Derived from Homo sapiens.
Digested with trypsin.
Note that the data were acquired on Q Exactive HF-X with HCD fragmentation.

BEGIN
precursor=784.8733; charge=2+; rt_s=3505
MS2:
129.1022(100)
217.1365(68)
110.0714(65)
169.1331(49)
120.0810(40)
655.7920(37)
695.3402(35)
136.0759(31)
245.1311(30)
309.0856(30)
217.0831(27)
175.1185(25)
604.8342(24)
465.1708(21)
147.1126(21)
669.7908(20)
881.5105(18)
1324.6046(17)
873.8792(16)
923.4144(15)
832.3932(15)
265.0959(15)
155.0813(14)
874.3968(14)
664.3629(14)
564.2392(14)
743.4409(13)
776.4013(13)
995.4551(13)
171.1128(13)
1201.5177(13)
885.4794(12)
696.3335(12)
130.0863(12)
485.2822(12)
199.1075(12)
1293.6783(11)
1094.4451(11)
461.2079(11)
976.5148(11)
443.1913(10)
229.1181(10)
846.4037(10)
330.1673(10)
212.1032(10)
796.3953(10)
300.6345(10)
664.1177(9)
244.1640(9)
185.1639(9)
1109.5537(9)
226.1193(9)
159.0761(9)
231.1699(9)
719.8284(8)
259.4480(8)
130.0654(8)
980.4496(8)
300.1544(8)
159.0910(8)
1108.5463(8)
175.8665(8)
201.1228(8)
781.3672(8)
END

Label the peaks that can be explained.
231.1699	y2
695.3402	y6
832.3932	y7
995.4551	y8
1108.5463	y9
1324.6046	y11
245.1311	b2
461.2079	b4
1201.5177	b10
669.7908	b11++
443.1913	b4-H2O
217.1365	a2
330.1673	int(SEL)
465.1708	int(HPDD)
564.2392	int(PDDHV)
110.0714	immonium H
136.0759	immonium Y
1109.5537	y9 iso1

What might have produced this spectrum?
LMSELYHPDDHVL
Match confidence: confident, 99%

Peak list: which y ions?
y2, y6, y7, y8, y9 and y11.

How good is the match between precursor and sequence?
Expected m/z 784.8743; deviation -1.3 ppm.